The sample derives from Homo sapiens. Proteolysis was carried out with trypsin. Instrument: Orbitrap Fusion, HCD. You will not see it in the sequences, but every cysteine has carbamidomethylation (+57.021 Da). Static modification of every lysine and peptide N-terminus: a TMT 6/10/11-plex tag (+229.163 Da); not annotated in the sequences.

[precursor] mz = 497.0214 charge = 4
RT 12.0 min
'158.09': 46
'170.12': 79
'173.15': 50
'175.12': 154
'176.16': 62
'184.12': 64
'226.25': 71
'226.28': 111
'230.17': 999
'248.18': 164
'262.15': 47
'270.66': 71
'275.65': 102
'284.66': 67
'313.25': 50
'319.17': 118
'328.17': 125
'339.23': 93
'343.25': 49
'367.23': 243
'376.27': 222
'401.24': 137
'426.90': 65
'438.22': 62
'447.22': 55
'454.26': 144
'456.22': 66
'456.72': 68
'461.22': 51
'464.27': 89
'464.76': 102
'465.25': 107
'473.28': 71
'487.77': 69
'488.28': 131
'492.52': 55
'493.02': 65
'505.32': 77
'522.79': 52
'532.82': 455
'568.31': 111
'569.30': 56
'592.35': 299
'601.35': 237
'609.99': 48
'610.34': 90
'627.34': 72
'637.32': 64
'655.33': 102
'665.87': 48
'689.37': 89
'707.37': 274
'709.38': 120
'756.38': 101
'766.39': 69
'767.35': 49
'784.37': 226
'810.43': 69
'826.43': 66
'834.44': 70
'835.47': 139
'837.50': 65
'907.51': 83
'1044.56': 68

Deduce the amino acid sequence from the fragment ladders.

Neutral precursor mass: 1984.056 Da, from m/z 497.0214 at charge 4+.

Reading the y ions from the C-terminus, with water plus a proton (19.018) as the start:
y1 376.27: +357.25 = K(+229.16)
y2 505.32: +129.05 = E
y3 592.35: +87.03 = S
y4 707.37: +115.02 = D
Step from the final y ion to the whole peptide (MH+): 1277.69 = an unassigned stretch

Beginning at a proton (1.007), read the b ions from the N-terminus:
b1 367.23: +366.22 = H with the terminal +229.16
b2 454.26: +87.03 = S
b3 568.31: +114.05 = N
b4 655.33: +87.02 = S
b5 784.37: +129.04 = E

Joining the ladders at b 784.37 and y 707.37: 494.33 = a gap, perhaps H + K(+229.16)

Putting the steps together: HSNSE[gap 494.33]DSEK. This is not a full sequence.

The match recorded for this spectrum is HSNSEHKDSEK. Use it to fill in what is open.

Gap 494.33 -> HK[TMT6plex] (494.317)
Its calculated mass is 1984.058 Da, and the precursor gives 1984.056.

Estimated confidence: almost certain
Peak annotations:
184.12 b1++
230.17 intact tag
275.65 b3-H2O++
284.66 b3++
319.17 b4-H2O++
328.17 b4++
339.23 a1
367.23 b1
376.27 y1
401.24 y6+++
426.90 b7+++
454.26 b2
461.22 b6++
465.25 b8+++
492.52 p-H2O++++
505.32 y2
532.82 y5++
568.31 b3
592.35 y3
601.35 y6++
627.34 a4
637.32 b4-H2O
655.33 b4
665.87 y7++
689.37 y4-H2O
707.37 y4
709.38 y8++
756.38 a5
767.35 b5-NH3
784.37 b5